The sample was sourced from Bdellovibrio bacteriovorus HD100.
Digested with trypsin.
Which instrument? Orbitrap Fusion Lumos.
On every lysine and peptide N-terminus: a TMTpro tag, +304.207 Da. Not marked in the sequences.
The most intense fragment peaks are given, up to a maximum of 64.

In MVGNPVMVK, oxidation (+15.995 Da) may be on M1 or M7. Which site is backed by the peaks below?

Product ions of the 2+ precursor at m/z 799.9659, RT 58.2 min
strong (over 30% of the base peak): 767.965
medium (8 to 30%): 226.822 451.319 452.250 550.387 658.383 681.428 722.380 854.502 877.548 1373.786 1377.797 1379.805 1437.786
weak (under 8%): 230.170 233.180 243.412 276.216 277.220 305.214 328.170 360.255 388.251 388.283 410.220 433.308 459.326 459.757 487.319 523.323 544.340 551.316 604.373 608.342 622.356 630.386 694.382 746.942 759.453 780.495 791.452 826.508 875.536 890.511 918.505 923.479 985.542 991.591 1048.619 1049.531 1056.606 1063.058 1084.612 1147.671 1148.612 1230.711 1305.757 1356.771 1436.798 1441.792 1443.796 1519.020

For y3 at 681.428, b4 at 722.380 and y5 at 877.548, M1 gives a match and placement on M7 gives none. The modification is located at M1, i.e. M[+15.9949]VGNPVMVK.

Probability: 0.99
Explained peaks: whole tag (305.214) | int(PVM) (328.170) | y1-H2O (433.308) | y1 (451.319) | b1 (452.250) | b2-CH4SO (487.319) | a2 (523.323) | b3-CH4SO (544.340) | y2 (550.387) | b2 (551.316) | b3 (608.342) | b4-CH4SO (658.383) | y3 (681.428) | a4 (694.382) | b4 (722.380) | prec-CH4SO²⁺ (767.965) | y4 (780.495) | prec-NH3²⁺ (791.452) | b6-CH4SO (854.502) | y5 (877.548) | a6 (890.511) | b6 (918.505) | b7-CH4SO (985.542) | y6 (991.591) | y7 (1048.619) | b8-CH4SO (1084.612) | y8 (1147.671) | b8 (1148.612)